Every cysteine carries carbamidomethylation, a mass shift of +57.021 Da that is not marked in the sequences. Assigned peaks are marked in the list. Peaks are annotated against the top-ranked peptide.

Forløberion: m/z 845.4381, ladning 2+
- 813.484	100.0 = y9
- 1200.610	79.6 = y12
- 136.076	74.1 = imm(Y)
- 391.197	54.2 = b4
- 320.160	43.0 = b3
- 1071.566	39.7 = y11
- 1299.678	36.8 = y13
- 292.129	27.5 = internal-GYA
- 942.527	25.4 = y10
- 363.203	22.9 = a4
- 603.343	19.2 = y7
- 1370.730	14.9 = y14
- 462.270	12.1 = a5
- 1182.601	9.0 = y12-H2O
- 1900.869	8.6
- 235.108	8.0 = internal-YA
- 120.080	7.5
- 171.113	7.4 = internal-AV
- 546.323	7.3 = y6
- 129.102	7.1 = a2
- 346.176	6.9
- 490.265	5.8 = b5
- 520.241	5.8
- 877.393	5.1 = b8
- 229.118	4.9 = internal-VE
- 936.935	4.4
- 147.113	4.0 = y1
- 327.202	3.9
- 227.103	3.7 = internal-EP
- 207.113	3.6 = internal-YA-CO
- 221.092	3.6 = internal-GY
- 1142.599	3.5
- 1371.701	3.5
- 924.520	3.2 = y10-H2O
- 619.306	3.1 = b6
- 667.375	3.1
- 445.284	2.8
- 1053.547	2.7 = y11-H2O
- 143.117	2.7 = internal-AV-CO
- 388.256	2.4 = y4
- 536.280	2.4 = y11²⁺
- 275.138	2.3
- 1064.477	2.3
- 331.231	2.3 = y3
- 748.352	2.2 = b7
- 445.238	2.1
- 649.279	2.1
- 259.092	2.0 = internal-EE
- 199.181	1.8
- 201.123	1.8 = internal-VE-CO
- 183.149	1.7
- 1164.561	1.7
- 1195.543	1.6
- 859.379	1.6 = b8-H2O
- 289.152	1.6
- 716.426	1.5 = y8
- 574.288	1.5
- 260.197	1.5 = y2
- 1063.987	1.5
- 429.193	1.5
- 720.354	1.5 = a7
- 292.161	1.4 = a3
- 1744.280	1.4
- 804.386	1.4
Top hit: VGYAVEEEPLGTGGALK
Match confidence: high
Monoisotopic mass: 1688.8621 Da; Error: -0.3 ppm; Cleavages seen: 13 of 16; Protein match: Putative nucleotidyl transferase (NVIE_004920, A0A060HN88); Position in protein: 87-103; Protein's organism: Nitrososphaera viennensis; Measured neutral mass: 1688.862 Da; Order not shown by the fragments: V1-Y3, T12-G13

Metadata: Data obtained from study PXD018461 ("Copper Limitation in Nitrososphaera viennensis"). Sample organism: Nitrososphaera viennensis EN76. Conditions of this sample: strain: EN76; material: cells; treatment: copper limitation (TETA chelator); time: 13 days; extract: TRIzol protein extract. Proteolysis: trypsin. Instrument: Q Exactive Plus. These are deconvoluted peaks, so an ion of higher charge, the precursor included, can appear at its 1+ m/z.